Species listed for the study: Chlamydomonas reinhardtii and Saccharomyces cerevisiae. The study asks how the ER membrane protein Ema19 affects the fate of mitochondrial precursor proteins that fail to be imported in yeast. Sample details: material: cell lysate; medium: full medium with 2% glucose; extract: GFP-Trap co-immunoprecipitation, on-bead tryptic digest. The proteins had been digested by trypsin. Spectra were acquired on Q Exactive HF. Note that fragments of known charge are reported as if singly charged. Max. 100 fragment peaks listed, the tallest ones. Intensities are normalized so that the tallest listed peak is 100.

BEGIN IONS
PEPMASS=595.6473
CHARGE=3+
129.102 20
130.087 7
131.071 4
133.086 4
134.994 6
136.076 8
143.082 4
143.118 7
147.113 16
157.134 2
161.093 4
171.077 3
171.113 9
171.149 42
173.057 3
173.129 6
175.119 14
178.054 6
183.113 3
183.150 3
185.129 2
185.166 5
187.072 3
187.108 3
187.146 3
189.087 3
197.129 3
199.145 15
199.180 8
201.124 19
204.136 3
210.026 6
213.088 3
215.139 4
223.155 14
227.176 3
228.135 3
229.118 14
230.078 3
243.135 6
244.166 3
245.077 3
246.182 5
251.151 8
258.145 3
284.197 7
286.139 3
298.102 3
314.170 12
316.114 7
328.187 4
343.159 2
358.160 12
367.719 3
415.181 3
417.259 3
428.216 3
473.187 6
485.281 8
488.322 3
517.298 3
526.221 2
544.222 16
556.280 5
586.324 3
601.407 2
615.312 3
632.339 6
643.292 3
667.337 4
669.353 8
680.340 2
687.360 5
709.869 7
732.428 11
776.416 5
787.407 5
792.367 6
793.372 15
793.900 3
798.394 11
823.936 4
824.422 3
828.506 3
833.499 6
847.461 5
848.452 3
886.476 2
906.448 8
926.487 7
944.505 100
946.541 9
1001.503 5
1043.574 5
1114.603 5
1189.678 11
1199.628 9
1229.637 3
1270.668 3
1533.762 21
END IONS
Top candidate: VVDLEDAVPDSKQLEK
Confidence: confident, 99%
Mods: none
Chemical formula: C77H129N19O29
Explained intensity: 42%
Cleavages seen: 10 of 15
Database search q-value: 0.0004
Protein match: Glutamate synthase [NADH] (GLT1, Q12680)
Location: 1618-1633
Precursor neutral mass: 1783.920 Da
Peaks accounted for: 944.51 = y8 | 171.15 = a2 | 129.10 = y1-H2O | 147.11 = y1 | 199.15 = b2 | 358.16 = DLE internal | 314.17 = b3 | 732.43 = y6 | 669.35 = PDSKQL internal | 316.11 = EDA internal | 130.09 = y1-NH3 | 926.49 = y8-H2O | 473.19 = DLED internal | 1043.57 = y9 | 1114.60 = y10 | 847.46 = y7 | 328.19 = VDL internal | 258.15 = y2-H2O | 298.10 = EDA-H2O internal | 415.18 = EDAV internal | 428.22 = PDSK internal | 1229.64 = y11 | 286.14 = DAV internal | 793.90 = y14(2+) | 517.30 = y4